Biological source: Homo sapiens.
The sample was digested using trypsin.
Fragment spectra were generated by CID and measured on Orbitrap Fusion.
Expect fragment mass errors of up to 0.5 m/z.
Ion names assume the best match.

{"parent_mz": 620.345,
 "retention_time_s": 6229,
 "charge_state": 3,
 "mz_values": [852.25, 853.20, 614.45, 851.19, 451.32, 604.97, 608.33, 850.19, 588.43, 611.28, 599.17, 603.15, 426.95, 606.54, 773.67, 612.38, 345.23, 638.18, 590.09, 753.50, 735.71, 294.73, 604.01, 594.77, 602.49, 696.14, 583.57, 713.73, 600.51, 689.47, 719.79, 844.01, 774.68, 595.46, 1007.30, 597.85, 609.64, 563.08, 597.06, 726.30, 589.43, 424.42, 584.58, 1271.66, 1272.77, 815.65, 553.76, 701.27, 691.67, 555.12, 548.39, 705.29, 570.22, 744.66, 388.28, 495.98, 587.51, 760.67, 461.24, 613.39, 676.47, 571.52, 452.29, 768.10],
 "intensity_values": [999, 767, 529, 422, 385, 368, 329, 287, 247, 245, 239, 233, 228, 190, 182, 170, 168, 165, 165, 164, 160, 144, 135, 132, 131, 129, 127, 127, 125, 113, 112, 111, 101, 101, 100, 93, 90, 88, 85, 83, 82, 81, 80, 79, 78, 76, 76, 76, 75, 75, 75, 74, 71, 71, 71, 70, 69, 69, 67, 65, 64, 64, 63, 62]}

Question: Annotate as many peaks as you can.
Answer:
- y1, 451.32
- y2, 588.43
- y3, 689.47
- y3++, 345.23
- y5++, 424.42
- y7++, 553.76
- b3, 606.54
- b4, 753.50
- b5++, 426.95
- b9, 1271.66
- b10-H2O++, 696.14
- prec-H2O+++, 614.45
- y1 M+1, 452.29
- y2 M+1, 589.43
- b9 M+1, 1272.77

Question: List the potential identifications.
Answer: (tmtpro)-GMIFVC(cam)SATHK(tmtpro), 0.99

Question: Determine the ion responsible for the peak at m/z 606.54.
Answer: That's b3 at m/z 606.54, in other words the first 3 residues (GMI), charge 1+.

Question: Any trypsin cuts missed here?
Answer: Zero missed sites.